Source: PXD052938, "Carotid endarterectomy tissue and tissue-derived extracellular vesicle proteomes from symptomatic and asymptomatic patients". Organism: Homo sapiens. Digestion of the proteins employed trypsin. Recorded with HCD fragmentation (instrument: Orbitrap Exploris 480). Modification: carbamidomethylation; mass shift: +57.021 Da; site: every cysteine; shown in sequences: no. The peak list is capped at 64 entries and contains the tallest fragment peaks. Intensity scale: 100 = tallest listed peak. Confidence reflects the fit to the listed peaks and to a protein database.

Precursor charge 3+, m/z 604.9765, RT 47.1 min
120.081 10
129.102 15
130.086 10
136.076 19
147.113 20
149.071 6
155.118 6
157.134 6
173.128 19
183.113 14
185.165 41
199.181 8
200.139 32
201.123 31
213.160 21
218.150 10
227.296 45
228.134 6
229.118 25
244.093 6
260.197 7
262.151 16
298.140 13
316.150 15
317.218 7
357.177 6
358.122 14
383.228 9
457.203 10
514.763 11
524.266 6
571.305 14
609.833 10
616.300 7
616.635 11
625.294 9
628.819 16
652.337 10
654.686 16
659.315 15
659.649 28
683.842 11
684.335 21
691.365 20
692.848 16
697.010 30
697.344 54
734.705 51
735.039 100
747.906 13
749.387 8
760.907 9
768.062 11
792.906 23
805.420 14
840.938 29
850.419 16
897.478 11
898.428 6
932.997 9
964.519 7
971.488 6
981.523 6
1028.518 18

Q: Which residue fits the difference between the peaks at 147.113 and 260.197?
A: The separation is 113.084, consistent with leucine or isoleucine (L/I) at residue mass 113.084.

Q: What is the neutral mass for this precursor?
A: 1811.908 Da, the result of (m/z minus 1.00728) times 3.

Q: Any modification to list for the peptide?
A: Yes. Modification list: oxidation on M9.

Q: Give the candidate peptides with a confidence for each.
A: LDSLQDIGM[Oxidation]DHQALLK (99%)

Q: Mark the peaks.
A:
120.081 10 none
129.102 15 y1-H2O+
130.086 10 y1-NH3+
136.076 19 none
147.113 20 y1+
149.071 6 none
155.118 6 none
157.134 6 none
173.128 19 none
183.113 14 none
185.165 41 none
199.181 8 none
200.139 32 none
201.123 31 a2+
213.160 21 none
218.150 10 none
227.296 45 none
228.134 6 none
229.118 25 b2+
244.093 6 none
260.197 7 y2+
262.151 16 none
298.140 13 b3-H2O+
316.150 15 b3+
317.218 7 none
357.177 6 internal LQD
358.122 14 none
383.228 9 none
457.203 10 none
514.763 11 y9++
524.266 6 none
571.305 14 y10++
609.833 10 none
616.300 7 none
616.635 11 none
625.294 9 none
628.819 16 y11++
652.337 10 none
654.686 16 none
659.315 15 none
659.649 28 none
683.842 11 y12-H2O++
684.335 21 y12-NH3++
691.365 20 none
692.848 16 y12++
697.010 30 none
697.344 54 none
734.705 51 none
735.039 100 none
747.906 13 none
749.387 8 y13++
760.907 9 y14-CH4SO++
768.062 11 none
792.906 23 y14++
805.420 14 none
840.938 29 none
850.419 16 y15++
897.478 11 none
898.428 6 none
932.997 9 none
964.519 7 y9-CH4SO+
971.488 6 y8+
981.523 6 none
1028.518 18 y9+

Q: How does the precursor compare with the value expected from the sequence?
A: The calculated m/z comes out at 604.9769, for an error of -0.6 ppm.